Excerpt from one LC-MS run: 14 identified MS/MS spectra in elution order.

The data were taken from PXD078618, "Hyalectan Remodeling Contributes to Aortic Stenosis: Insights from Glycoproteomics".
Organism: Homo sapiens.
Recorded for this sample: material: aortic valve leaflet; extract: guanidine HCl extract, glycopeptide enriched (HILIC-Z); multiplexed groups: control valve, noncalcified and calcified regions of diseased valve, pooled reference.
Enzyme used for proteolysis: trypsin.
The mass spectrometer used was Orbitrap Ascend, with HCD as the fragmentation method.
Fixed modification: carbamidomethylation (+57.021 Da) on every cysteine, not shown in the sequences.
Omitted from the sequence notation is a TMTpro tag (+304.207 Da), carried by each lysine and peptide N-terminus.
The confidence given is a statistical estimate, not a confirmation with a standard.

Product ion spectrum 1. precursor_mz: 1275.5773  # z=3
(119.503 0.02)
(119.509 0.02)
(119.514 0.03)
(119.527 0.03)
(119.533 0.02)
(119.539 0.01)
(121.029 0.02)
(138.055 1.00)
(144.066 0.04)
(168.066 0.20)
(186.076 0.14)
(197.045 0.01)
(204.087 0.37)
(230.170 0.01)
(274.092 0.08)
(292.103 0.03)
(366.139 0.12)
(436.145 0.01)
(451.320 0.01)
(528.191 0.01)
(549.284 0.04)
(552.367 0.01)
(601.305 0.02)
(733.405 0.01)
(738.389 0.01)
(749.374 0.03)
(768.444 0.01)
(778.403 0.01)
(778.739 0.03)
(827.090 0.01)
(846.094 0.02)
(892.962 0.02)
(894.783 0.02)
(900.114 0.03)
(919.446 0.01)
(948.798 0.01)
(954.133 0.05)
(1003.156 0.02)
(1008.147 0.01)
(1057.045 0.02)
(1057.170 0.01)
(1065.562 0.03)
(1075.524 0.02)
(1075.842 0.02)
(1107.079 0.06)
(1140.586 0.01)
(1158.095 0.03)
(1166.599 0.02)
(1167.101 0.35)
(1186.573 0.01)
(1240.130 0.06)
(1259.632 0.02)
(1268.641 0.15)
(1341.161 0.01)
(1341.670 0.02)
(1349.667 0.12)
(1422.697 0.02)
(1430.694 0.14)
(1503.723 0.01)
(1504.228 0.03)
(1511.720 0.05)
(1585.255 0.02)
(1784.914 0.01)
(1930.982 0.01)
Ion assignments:
y1 +K	451.320
y2 +T	552.367
y4 +SE	768.444
b2 +ED	549.284
b4 +AL	733.405
oxonium HexNAc fragment	138.055
oxonium HexNAc fragment	144.066
oxonium HexNAc-2H2O	168.066
oxonium HexNAc-H2O	186.076
oxonium HexNAc	204.087
oxonium NeuAc-H2O	274.092
oxonium NeuAc	292.103
oxonium HexHexNAc	366.139
oxonium Hex2HexNAc	528.191
Y1^3	778.403
Y1+Fuc^3	827.090
Y2^3	846.094
Y2+Fuc^3	894.783
Y3^3	900.114
Y4^3	954.133
Y5^3	1008.147
Y0^2	1065.562
Y1^2	1167.101
Y1+Fuc^2	1240.130
Y2^2	1268.641
Y2+Fuc^2	1341.670
Y3^2	1349.667
Y4^2	1430.694
Y5^2	1511.720
Y1^3 M+1	778.739
Best candidate: EDALN[Glycan:HexNAc3Hex4Fuc1NeuAc1]ETRESETK 0.90
Modifications: an N-glycan of composition HexNAc3Hex4Fuc1NeuAc1 on N5 | Order not shown by the fragments: E1-D2, A3-L4, N5-E9, S10-E11

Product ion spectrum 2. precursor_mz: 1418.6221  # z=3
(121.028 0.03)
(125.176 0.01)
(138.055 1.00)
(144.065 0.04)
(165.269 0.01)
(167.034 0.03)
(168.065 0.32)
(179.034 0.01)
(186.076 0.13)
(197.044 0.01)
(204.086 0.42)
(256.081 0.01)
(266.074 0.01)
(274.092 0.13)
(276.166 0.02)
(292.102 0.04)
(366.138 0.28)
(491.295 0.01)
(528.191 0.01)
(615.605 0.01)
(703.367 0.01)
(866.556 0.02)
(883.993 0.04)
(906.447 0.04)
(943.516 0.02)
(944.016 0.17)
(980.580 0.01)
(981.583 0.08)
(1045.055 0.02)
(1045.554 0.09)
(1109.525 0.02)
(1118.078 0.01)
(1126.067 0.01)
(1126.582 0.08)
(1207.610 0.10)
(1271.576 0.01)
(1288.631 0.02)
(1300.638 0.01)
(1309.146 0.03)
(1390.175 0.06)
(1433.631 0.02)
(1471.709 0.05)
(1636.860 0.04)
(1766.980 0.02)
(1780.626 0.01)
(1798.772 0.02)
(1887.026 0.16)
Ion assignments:
y2 +TR	276.166
y6	703.367
b2 +KE	866.556
b3 +D	981.583
b3^2	491.295
oxonium HexNAc fragment	138.055
oxonium HexNAc fragment	144.065
oxonium HexNAc-2H2O	168.065
oxonium HexNAc-H2O	186.076
oxonium HexNAc	204.086
oxonium NeuAc-H2O	274.092
oxonium NeuAc	292.102
oxonium HexHexNAc	366.138
oxonium Hex2HexNAc	528.191
Y1^2	944.016
Y2^2	1045.554
Y3^2	1126.582
Y4^2	1207.610
Y5^2	1288.631
Y1	1887.026
Best candidate: KEDALN[Glycan:HexNAc5Hex6NeuAc2]ETR 0.90
Modifications: an N-glycan of composition HexNAc5Hex6NeuAc2 on N6 | Order not shown by the fragments: K1-E2, A4-E7, T8-R9

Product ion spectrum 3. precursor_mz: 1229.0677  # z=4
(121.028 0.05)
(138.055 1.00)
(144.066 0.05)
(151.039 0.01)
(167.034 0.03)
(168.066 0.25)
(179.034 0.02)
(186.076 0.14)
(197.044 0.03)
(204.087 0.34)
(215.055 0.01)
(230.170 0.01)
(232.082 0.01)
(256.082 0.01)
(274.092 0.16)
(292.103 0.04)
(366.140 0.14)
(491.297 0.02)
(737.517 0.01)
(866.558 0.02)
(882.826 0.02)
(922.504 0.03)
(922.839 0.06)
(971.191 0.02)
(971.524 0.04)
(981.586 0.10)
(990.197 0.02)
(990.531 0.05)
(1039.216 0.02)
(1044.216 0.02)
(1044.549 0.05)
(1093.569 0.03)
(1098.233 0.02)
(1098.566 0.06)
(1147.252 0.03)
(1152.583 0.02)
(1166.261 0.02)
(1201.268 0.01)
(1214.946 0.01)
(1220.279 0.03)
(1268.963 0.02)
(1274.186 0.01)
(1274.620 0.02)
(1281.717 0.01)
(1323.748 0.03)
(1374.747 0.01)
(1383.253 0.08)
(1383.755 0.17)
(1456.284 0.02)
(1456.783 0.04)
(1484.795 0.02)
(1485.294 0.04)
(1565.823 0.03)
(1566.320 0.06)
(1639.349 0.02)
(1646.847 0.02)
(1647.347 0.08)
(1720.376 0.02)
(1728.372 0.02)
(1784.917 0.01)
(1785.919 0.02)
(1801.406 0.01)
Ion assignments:
b1 +K	737.517
b2 +E	866.558
b3 +D	981.586
b3^2	491.297
oxonium HexNAc fragment	138.055
oxonium HexNAc fragment	144.066
oxonium HexNAc-2H2O	168.066
oxonium HexNAc-H2O	186.076
oxonium HexNAc	204.087
oxonium NeuAc-H2O	274.092
oxonium NeuAc	292.103
oxonium HexHexNAc	366.140
Y1^3	922.504
Y1+Fuc^3	971.191
Y2^3	990.197
Y3^3	1044.216
Y4^3	1098.233
Y0^2	1281.717
Y1^2	1383.253
Y1+Fuc^2	1456.284
Y2^2	1484.795
Y3^2	1565.823
Y4^2	1646.847
Y1^3 M+1	922.839
Y1+Fuc^3 M+1	971.524
Y2^3 M+1	990.531
Y3^3 M+1	1044.549
Y4^3 M+1	1098.566
Y1^2 M+1	1383.755
Y1+Fuc^2 M+1	1456.783
Y2^2 M+1	1485.294
Y3^2 M+1	1566.320
Y4^2 M+1	1647.347
Best candidate: KEDALN[Glycan:HexNAc4Hex5Fuc1NeuAc2]ETRESETK 0.90
Modifications: an N-glycan of composition HexNAc4Hex5Fuc1NeuAc2 on N6 | Order not shown by the fragments: A4-K14

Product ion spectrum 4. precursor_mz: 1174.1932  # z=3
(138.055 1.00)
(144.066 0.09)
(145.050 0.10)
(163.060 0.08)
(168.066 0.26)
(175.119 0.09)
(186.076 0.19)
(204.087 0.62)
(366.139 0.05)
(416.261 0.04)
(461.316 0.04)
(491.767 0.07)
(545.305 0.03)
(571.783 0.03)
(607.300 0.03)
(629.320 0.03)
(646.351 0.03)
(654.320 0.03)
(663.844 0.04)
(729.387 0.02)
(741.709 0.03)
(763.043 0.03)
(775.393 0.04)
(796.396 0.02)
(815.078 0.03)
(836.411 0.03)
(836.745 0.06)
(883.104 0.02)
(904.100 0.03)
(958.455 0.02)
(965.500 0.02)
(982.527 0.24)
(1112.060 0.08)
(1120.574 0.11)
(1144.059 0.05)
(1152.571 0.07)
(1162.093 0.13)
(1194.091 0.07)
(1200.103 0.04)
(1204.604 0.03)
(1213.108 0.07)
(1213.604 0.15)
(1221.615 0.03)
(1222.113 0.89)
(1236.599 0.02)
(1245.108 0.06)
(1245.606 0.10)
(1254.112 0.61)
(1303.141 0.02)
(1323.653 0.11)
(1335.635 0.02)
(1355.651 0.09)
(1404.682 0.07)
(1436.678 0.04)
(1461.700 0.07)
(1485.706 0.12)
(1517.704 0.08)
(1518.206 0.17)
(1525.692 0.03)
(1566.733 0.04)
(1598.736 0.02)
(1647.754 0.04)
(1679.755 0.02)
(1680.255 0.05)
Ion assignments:
y1 +R	175.119
y3 +QI	416.261
y4 +E	545.305
y5 +T	646.351
b1 +R	461.316
b6	982.527
b6^2	491.767
b7^2 +C	571.783
b8 +A	1213.604
b8^2	607.300
b9^2 +L	663.844
y5-17	629.320
y6-64	729.387
b6-17	965.500
oxonium HexNAc fragment	138.055
oxonium HexNAc fragment	144.066
oxonium HexNAc-2H2O	168.066
oxonium HexNAc-H2O	186.076
oxonium HexNAc	204.087
oxonium HexHexNAc	366.139
Y1^3	836.411
Y2^3	904.100
Y0^2	1152.571
Y1^2	1254.112
Y2^2	1355.651
Y3^2	1436.678
Y4^2	1517.704
Y5^2	1598.736
Y1^3 M+1	836.745
Y4^2 M+1	1518.206
Best candidate: RGTFTDCALAN[Glycan:HexNAc2Hex5]M[Oxidation]TEQIR 0.90
Modifications: an N-glycan of composition HexNAc2Hex5 on N11 and oxidation on M12 | Order not shown by the fragments: G2-D6, A10-M12, Q15-I16

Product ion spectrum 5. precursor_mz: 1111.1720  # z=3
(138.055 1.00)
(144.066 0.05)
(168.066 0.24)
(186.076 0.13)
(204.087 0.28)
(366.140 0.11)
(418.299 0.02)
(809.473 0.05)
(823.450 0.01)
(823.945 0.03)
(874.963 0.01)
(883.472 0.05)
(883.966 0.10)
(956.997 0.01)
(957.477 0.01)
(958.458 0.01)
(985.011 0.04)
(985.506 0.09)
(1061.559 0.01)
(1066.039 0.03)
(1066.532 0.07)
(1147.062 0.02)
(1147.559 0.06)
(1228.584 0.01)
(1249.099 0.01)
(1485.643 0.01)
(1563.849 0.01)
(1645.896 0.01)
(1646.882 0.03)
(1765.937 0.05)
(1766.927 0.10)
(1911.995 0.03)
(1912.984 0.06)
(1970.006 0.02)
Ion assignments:
b1 +L	418.299
b4 +YLD	809.473
oxonium HexNAc fragment	138.055
oxonium HexNAc fragment	144.066
oxonium HexNAc-2H2O	168.066
oxonium HexNAc-H2O	186.076
oxonium HexNAc	204.087
oxonium HexHexNAc	366.140
Y1^2	883.472
Y2^2	985.011
Y3^2	1066.039
Y4^2	1147.062
Y1	1765.937
Y1+Fuc	1911.995
Y1^2 M+1	883.966
Y3^2 M+1	1066.532
Y1 M+1	1766.927
Best candidate: LYLDHNN[Glycan:HexNAc4Hex5Fuc1]LTR 0.90
Modifications: an N-glycan of composition HexNAc4Hex5Fuc1 on N7 | Order not shown by the fragments: Y2-D4, H5-R10

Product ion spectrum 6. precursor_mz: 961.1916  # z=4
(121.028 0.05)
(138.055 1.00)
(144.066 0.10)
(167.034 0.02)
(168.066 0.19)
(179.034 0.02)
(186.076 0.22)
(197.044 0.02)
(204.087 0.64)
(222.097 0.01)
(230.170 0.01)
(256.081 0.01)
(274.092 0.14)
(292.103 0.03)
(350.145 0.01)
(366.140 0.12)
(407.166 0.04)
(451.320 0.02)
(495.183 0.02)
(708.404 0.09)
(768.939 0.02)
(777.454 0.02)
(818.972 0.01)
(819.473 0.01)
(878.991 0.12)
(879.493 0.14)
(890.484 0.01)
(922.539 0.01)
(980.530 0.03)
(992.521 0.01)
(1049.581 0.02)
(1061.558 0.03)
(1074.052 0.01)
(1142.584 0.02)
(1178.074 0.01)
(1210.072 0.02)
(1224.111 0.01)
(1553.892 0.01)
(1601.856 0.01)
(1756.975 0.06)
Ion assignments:
y1 +K	451.320
y3 +PC	708.404
y5 +TL	922.539
oxonium HexNAc fragment	138.055
oxonium HexNAc fragment	144.066
oxonium HexNAc-2H2O	168.066
oxonium HexNAc-H2O	186.076
oxonium HexNAc	204.087
oxonium NeuAc-H2O	274.092
oxonium NeuAc	292.103
oxonium HexHexNAc	366.140
Y0^2	777.454
Y1^2	878.991
Y2^2	980.530
Y3^2	1061.558
Y4^2	1142.584
Y0	1553.892
Y1	1756.975
Y1^2 M+1	879.493
Best candidate: GGNVTLPCK carrying about 2288 Da of N-glycan of unsettled composition 0.90

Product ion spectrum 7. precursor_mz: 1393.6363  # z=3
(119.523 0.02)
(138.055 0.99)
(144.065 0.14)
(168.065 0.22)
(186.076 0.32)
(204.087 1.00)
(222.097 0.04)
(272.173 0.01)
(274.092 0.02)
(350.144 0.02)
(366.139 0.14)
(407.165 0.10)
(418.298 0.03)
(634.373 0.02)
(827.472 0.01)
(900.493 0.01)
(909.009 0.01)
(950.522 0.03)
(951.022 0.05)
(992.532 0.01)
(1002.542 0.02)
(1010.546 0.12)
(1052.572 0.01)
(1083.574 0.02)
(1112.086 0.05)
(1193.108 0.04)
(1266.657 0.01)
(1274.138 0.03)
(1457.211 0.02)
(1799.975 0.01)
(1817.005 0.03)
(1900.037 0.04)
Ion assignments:
y2 +PR	272.173
y8	827.472
b1 +I	418.298
b3 +TD	634.373
oxonium HexNAc fragment	138.055
oxonium HexNAc fragment	144.065
oxonium HexNAc-2H2O	168.065
oxonium HexNAc-H2O	186.076
oxonium HexNAc	204.087
oxonium HexHexNAc	366.139
Y0^2	909.009
Y1^2	1010.546
Y1+Fuc^2	1083.574
Y2^2	1112.086
Y3^2	1193.108
Y4^2	1274.138
Y0	1817.005
Best candidate: ITDIENGSLANIPR plus an N-glycan near 2362 Da; its composition is open 0.90

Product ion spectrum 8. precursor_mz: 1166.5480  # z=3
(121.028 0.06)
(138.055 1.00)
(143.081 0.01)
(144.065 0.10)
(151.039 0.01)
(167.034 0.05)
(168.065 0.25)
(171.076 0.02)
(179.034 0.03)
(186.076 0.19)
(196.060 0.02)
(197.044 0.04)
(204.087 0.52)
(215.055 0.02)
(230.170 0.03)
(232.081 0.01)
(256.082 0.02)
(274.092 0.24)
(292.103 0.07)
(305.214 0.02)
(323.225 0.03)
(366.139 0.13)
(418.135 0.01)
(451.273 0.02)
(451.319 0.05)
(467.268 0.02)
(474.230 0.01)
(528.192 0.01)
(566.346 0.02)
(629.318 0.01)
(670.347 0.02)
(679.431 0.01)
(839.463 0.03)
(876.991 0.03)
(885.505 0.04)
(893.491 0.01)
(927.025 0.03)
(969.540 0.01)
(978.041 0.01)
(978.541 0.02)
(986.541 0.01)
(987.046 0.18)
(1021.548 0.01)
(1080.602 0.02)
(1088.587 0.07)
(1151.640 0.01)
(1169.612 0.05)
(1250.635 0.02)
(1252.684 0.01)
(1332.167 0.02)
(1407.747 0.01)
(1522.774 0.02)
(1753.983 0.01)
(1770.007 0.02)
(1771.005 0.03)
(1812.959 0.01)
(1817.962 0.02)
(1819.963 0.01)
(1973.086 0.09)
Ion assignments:
y1 +K	451.319
y2 +D	566.346
y3 +I	679.431
y4 +C	839.463
y6 +QI	1080.602
y7 +A	1151.640
y8 +T	1252.684
oxonium HexNAc fragment	138.055
oxonium HexNAc fragment	144.065
oxonium HexNAc-2H2O	168.065
oxonium HexNAc-H2O	186.076
oxonium HexNAc	204.087
oxonium HexHexNAc	366.139
oxonium Hex2HexNAc	528.192
Y0^2	885.505
Y1^2	987.046
Y2^2	1088.587
Y3^2	1169.612
Y4^2	1250.635
Y0	1770.007
Y1	1973.086
tag ion	305.214
Y0 M+1	1771.005
Best candidate: NVTAQICIDK, glycosylated (about 1728 Da of glycan, composition uncertain) 0.90

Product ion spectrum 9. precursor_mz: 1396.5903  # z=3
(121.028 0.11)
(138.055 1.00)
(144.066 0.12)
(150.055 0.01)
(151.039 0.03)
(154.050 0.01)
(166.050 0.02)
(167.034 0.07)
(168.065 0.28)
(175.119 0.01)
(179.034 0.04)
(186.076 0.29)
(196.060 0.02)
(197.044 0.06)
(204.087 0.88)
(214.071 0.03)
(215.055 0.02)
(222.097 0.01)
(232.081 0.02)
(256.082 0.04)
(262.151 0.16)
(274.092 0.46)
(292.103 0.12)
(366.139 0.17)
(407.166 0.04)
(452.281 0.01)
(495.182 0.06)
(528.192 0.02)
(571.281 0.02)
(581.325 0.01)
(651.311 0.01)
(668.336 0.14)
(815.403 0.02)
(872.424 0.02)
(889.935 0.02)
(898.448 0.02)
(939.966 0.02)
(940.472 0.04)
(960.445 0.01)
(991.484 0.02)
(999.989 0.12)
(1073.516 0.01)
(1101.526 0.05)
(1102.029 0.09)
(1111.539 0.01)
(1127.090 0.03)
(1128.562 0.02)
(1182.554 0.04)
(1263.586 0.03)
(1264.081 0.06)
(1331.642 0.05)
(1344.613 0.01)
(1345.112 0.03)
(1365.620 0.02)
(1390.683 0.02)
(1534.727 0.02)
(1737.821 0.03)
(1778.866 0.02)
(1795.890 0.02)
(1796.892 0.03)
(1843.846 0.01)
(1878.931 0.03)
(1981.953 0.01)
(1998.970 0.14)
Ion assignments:
y1 +R	175.119
y2 +S	262.151
y5 +PPD	571.281
y6 +P	668.336
y7 +F	815.403
y8 +G	872.424
y10 +QT	1101.526
y12 +EN	1344.613
b1 +F	452.281
b2 +E	581.325
b7	1128.562
y6-17	651.311
b7-17	1111.539
oxonium HexNAc fragment	138.055
oxonium HexNAc fragment	144.066
oxonium HexNAc-2H2O	168.065
oxonium HexNAc-H2O	186.076
oxonium HexNAc	204.087
oxonium NeuAc-H2O	274.092
oxonium NeuAc	292.103
oxonium HexHexNAc	366.139
oxonium Hex2HexNAc	528.192
Y0^2	898.448
Y1^2	999.989
Y3^2	1182.554
Y4^2	1263.586
Y0	1795.890
Y1	1998.970
Y4^2 M+1	1264.081
Y0 M+1	1796.892
Best candidate: FENQTGFPPPDSR with an N-glycan of about 2392 Da, composition not settled 0.90

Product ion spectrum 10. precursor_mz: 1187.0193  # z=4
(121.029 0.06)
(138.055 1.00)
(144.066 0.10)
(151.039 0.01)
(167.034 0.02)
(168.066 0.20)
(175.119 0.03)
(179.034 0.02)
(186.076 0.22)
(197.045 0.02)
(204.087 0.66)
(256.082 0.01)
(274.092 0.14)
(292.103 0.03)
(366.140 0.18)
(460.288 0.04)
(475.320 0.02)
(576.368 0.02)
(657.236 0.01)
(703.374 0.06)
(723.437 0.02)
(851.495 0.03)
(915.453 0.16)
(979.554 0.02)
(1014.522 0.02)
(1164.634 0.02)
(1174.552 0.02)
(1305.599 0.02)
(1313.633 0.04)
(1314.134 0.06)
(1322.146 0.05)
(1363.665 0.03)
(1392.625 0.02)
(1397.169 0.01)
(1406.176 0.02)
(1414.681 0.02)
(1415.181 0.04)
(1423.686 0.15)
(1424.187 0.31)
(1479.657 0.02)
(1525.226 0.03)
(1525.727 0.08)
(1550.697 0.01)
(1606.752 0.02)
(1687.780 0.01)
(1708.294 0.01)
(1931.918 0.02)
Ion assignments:
y1 +R	175.119
y4 +TAI	460.288
y6 +QD	703.374
y8 +PD	915.453
y9 +V	1014.522
y10 +C	1174.552
y11 +M	1305.599
y12 +S	1392.625
y13 +S	1479.657
y14 +A	1550.697
b2 +GL	475.320
b3 +T	576.368
b4 +F	723.437
b5 +Q	851.495
b6 +Q	979.554
b8 +NA	1164.634
oxonium HexNAc fragment	138.055
oxonium HexNAc fragment	144.066
oxonium HexNAc-2H2O	168.066
oxonium HexNAc-H2O	186.076
oxonium HexNAc	204.087
oxonium HexHexNAc	366.140
Y0^2	1322.146
Y1^2	1423.686
Y2^2	1525.226
Y1^2 M+1	1424.187
Y2^2 M+1	1525.727
Best candidate: GLTFQQNASSMCVPDQDTAIR, glycosylated (about 2102 Da of glycan, composition uncertain) 0.90

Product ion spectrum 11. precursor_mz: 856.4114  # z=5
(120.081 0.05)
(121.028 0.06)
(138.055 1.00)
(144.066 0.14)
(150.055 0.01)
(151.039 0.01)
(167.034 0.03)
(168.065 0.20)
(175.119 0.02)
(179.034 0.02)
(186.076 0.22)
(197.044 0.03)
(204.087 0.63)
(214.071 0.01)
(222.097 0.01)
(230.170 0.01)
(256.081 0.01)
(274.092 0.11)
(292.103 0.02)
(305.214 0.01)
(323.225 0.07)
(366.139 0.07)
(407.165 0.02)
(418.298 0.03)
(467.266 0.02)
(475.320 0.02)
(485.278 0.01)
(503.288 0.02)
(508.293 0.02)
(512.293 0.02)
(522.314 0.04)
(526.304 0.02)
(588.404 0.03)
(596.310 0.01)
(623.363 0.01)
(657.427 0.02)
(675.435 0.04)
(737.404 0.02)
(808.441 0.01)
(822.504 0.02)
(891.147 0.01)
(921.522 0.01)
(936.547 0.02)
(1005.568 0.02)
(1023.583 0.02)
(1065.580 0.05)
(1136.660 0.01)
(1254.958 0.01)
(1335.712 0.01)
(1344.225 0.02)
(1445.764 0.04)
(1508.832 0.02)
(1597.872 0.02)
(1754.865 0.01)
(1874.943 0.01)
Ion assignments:
y1 +R	175.119
y4 +PHL	522.314
y5 +T	623.363
y6 +N	737.404
y7 +A	808.441
y8 +L	921.522
y10 +GS	1065.580
b1 +L	418.298
b2 +G	475.320
b3 +L	588.404
b4 +S	675.435
b5 +F	822.504
b6 +N	936.547
b7 +S	1023.583
b8 +I	1136.660
b12	1508.832
b4-18	657.427
b7-18	1005.568
oxonium HexNAc fragment	138.055
oxonium HexNAc fragment	144.066
oxonium HexNAc-2H2O	168.065
oxonium HexNAc-H2O	186.076
oxonium HexNAc	204.087
oxonium NeuAc-H2O	274.092
oxonium NeuAc	292.103
oxonium HexHexNAc	366.139
Y0^2	1344.225
Y1^2	1445.764
F immonium	120.081
tag ion	305.214
Best candidate: LGLSFNSISAVDN[Glycan:HexNAc4Hex3NeuAc1]GSLANTPHLR as its M+1 isotope 0.90
Modifications: an N-glycan of composition HexNAc4Hex3NeuAc1 on N13 | Order not shown by the fragments: S9-D12, G14-S15, P20-L22

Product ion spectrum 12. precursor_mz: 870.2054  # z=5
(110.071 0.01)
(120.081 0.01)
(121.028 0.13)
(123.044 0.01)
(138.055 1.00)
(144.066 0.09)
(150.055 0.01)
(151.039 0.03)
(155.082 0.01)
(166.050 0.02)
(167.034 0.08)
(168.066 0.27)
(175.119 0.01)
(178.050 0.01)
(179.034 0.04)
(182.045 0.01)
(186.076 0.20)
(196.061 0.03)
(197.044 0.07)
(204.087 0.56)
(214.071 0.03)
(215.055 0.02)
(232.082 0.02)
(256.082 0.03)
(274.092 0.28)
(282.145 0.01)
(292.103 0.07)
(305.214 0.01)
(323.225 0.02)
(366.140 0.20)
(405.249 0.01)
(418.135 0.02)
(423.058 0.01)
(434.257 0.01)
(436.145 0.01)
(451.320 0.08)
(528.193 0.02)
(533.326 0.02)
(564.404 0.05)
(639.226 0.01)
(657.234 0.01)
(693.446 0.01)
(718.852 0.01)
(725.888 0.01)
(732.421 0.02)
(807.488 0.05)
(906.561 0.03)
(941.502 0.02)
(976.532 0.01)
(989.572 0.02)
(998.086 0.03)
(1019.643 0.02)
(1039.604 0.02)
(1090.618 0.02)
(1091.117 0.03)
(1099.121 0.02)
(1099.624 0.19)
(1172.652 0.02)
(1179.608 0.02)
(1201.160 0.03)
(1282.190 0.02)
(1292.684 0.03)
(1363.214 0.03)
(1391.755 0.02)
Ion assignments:
y1 +K	451.320
y2 +L	564.404
y3 +E	693.446
y4 +N	807.488
y5 +V	906.561
y6 +L	1019.643
b1 +E	434.257
b2 +V	533.326
b6	976.532
oxonium HexNAc fragment	138.055
oxonium HexNAc fragment	144.066
oxonium HexNAc-2H2O	168.066
oxonium HexNAc-H2O	186.076
oxonium HexNAc	204.087
oxonium NeuAc-H2O	274.092
oxonium NeuAc	292.103
oxonium HexHexNAc	366.140
oxonium Hex2HexNAc	528.193
oxonium HexHexNAcNeuAc	657.234
Y0^2	998.086
Y1^2	1099.624
Y1+Fuc^2	1172.652
Y2^2	1201.160
Y3^2	1282.190
Y4^2	1363.214
tag ion	305.214
Best candidate: EVN[Glycan:HexNAc4Hex5Fuc1NeuAc2]DTLLVNELK as its M+1 isotope 0.90
Modifications: an N-glycan of composition HexNAc4Hex5Fuc1NeuAc2 on N3 | Order not shown by the fragments: N3-L6

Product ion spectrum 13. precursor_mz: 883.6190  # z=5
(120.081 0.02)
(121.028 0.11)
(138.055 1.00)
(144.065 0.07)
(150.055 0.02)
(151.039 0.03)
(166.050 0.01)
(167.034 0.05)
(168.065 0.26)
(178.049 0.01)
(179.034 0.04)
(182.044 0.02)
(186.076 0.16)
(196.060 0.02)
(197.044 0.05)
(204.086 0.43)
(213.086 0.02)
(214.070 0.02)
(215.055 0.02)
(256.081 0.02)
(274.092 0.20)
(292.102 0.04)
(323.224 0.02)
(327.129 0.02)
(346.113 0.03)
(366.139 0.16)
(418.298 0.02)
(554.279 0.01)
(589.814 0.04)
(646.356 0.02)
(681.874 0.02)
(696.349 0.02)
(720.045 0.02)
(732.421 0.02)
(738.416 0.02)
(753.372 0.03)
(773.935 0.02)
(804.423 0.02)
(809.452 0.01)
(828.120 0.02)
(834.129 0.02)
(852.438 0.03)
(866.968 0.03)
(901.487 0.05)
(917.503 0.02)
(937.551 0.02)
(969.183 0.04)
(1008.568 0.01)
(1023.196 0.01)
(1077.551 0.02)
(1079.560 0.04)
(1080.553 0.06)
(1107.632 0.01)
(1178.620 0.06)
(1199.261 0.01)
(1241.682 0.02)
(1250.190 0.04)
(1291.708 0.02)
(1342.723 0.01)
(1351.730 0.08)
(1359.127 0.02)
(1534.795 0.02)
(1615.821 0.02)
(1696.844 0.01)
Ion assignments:
y4	554.279
y6 +HL	804.423
y7 +I	917.503
b1 +L	418.298
b7	1008.568
b8 +V	1107.632
oxonium HexNAc fragment	138.055
oxonium HexNAc fragment	144.065
oxonium HexNAc-2H2O	168.065
oxonium HexNAc-H2O	186.076
oxonium HexNAc	204.086
oxonium NeuAc-H2O	274.092
oxonium NeuAc	292.102
oxonium HexHexNAc	366.139
Y1^3	901.487
Y2^3	969.183
Y3^3	1023.196
Y0^2	1250.190
Y1^2	1351.730
F immonium	120.081
Best candidate: LGSFEGLVN[Glycan:HexNAc4Hex5NeuAc1]LTFIHLQHNR as its M+1 isotope 0.90
Modifications: an N-glycan of composition HexNAc4Hex5NeuAc1 on N9 | Order not shown by the fragments: G2-L7, N9-F12, H14-L15, Q16-R19

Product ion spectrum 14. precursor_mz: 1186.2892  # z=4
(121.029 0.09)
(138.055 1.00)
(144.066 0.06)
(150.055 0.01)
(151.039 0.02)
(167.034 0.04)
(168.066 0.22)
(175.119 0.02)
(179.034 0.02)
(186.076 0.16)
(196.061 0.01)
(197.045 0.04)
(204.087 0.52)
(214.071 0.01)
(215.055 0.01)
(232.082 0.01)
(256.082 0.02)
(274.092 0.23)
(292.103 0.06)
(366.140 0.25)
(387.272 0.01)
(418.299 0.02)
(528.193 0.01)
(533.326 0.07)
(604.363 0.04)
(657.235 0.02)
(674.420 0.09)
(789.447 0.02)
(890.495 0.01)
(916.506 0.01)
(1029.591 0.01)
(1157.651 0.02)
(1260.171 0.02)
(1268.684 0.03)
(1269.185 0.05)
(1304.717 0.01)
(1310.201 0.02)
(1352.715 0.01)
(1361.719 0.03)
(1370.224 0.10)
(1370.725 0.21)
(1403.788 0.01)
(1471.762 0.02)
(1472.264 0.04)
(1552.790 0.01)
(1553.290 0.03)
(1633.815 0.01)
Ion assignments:
y1 +R	175.119
y3 +LV	387.272
y6 +STV	674.420
y7 +D	789.447
y8 +T	890.495
b1 +L	418.299
b2 +D	533.326
b3 +A	604.363
b6 +PTN	916.506
b7 +L	1029.591
b8 +Q	1157.651
b9 +F	1304.717
b10 +V	1403.788
y12-18	1361.719
oxonium HexNAc fragment	138.055
oxonium HexNAc fragment	144.066
oxonium HexNAc-2H2O	168.066
oxonium HexNAc-H2O	186.076
oxonium HexNAc	204.087
oxonium NeuAc-H2O	274.092
oxonium NeuAc	292.103
oxonium HexHexNAc	366.140
oxonium Hex2HexNAc	528.193
oxonium HexHexNAcNeuAc	657.235
Y0^2	1268.684
Y1^2	1370.224
Y2^2	1471.762
Y3^2	1552.790
Y4^2	1633.815
Y0^2 M+1	1269.185
Y1^2 M+1	1370.725
Y2^2 M+1	1472.264
Y3^2 M+1	1553.290
Best candidate: LDAPTNLQFVN[Glycan:HexNAc4Hex5NeuAc2]ETDSTVLVR as its M+1 isotope 0.90
Modifications: an N-glycan of composition HexNAc4Hex5NeuAc2 on N11 | Order not shown by the fragments: P4-N6, N11-E12, S15-V17, L18-V19